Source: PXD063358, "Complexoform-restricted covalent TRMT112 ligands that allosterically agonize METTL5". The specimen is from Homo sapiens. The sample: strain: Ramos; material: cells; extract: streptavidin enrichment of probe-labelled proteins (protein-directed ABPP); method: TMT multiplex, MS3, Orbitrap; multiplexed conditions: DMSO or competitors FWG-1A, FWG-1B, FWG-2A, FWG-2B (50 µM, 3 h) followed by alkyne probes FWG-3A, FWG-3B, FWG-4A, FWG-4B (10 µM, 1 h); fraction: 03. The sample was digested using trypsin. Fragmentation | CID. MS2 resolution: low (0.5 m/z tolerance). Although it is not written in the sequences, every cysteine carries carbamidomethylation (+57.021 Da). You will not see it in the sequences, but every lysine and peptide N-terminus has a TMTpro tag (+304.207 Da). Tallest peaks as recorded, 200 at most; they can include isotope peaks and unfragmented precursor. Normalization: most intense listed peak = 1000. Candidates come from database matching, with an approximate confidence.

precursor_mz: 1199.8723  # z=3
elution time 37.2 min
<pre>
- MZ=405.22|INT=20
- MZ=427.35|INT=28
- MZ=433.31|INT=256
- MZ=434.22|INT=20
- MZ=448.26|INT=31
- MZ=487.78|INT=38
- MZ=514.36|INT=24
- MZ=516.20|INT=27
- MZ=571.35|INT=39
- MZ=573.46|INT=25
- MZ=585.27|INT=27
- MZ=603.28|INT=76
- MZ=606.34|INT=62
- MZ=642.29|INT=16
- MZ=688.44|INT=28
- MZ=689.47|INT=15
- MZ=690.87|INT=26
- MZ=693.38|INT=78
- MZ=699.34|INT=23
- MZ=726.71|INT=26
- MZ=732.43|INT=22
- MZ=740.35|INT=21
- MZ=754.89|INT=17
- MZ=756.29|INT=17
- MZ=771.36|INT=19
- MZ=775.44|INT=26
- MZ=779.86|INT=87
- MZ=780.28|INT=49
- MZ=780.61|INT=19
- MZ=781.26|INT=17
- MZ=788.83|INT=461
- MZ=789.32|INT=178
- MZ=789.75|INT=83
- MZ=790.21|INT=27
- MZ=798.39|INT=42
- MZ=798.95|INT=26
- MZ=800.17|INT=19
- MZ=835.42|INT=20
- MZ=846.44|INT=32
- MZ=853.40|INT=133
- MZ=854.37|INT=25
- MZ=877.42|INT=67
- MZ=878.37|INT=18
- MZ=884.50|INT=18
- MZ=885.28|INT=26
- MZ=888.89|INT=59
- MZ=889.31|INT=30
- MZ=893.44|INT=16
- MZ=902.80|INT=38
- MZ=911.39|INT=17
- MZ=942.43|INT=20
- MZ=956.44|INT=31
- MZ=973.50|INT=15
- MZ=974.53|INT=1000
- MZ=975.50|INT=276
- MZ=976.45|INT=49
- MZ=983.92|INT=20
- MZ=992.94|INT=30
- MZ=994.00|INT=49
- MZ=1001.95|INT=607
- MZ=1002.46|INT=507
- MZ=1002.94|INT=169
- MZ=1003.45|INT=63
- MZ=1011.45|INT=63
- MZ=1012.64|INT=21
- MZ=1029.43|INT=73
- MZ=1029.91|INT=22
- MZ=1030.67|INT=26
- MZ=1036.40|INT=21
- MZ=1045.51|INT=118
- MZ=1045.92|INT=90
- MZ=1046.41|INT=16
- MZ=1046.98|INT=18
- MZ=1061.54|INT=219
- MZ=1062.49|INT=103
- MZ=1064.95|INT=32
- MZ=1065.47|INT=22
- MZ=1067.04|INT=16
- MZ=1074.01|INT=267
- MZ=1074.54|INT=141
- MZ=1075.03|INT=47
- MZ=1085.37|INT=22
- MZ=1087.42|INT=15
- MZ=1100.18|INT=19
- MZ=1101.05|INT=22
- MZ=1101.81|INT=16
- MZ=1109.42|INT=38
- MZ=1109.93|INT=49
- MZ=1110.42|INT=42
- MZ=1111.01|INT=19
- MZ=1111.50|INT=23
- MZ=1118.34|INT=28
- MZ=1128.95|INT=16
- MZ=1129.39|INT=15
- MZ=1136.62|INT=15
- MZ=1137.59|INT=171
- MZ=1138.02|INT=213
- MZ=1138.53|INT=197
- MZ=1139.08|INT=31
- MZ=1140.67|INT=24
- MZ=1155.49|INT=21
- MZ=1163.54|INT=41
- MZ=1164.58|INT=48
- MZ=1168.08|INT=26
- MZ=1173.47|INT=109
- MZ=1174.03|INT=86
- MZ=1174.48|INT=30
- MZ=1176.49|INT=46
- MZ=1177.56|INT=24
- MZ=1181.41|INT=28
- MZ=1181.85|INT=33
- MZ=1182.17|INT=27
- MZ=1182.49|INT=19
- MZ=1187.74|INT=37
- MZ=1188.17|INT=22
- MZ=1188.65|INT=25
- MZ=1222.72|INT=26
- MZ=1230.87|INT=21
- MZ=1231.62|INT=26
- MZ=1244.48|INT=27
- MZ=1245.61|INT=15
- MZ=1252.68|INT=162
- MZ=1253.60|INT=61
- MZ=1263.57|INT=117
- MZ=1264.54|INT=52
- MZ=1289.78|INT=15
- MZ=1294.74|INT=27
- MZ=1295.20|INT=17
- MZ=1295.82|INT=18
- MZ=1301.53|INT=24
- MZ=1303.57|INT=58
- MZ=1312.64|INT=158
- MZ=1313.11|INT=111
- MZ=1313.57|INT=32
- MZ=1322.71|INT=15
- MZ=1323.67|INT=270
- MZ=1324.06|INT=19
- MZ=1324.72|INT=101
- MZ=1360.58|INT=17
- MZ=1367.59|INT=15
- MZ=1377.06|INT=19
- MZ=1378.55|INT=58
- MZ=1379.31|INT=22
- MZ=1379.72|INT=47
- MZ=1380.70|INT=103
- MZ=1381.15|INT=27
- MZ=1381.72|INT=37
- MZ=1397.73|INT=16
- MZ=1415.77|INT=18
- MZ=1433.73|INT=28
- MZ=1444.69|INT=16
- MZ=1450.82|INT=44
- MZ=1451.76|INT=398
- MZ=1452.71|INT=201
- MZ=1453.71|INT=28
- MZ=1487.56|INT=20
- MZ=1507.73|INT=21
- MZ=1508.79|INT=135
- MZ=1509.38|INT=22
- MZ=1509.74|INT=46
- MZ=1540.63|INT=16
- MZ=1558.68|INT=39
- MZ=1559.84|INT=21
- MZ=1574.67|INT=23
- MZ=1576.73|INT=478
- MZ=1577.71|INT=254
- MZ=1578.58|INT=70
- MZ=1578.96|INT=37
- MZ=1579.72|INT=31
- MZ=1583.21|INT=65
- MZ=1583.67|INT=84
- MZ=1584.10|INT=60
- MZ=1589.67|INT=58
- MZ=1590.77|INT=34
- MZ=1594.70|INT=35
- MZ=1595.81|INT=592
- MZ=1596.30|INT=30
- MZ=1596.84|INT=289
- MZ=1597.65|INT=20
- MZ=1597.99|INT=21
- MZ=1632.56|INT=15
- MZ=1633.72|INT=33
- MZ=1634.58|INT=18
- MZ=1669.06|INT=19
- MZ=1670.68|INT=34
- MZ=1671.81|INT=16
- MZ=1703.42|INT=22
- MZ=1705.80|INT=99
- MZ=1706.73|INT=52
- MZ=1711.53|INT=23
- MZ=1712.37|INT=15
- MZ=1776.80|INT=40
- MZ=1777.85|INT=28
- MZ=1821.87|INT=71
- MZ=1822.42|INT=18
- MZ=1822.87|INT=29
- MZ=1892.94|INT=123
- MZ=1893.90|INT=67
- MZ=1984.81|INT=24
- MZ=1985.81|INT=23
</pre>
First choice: QPGSTAQYDAGAGSPEAEPTDSDSPPSSSADASR (very strong)
Modifications: only the fixed ones
Molecular formula: C140[13C]7H226N40[15N]2O63
Matched intensity: 56%
Backbone bonds with an ion: 21 of 33
Order not fixed by the main ion series: P2-T5, Q7-Y8, P15-E16, P19-T20, S24-P25, P26-S27, S29-A30, D31-R34
Matched peaks: [(448.26, "y_4"), (606.34, "y_6"), (693.38, "y_7"), (877.42, "y_9"), (1061.54, "y_11"), (1176.49, "y_12"), (1263.57, "y_13"), (1378.55, "y_14"), (1576.73, "y_16"), (788.83, "y_16 2+"), (1705.80, "y_17"), (853.40, "y_17 2+"), (1776.80, "y_18"), (888.89, "y_18 2+"), (1001.95, "y_20 2+"), (1045.51, "y_21 2+"), (1074.01, "y_22 2+"), (1138.02, "y_24 2+"), (1173.47, "y_25 2+"), (1583.21, "y_33 2+"), (433.31, "b_1"), (775.44, "b_5"), (846.44, "b_6"), (1137.59, "b_8"), (1252.68, "b_9"), (1323.67, "b_10"), (1380.70, "b_11"), (1451.76, "b_12"), (1508.79, "b_13"), (1595.81, "b_14"), (1821.87, "b_16"), (1892.94, "b_17"), (1558.68, "y_16-H2O"), (1433.73, "b_12-H2O"), (974.53, "y_10 or b_7"), (1312.64, "y_27 2+ or b_24 2+"), (434.22, "b_1 13C"), (878.37, "y_9 13C"), (1062.49, "y_11 13C"), (1177.56, "y_12 13C"), (1253.60, "b_9 13C"), (1264.54, "y_13 13C"), (1452.71, "b_12 13C"), (1559.84, "y_16-H2O 13C"), (1577.71, "y_16 13C"), (1706.73, "y_17 13C"), (1777.85, "y_18 13C"), (1893.90, "b_17 13C")]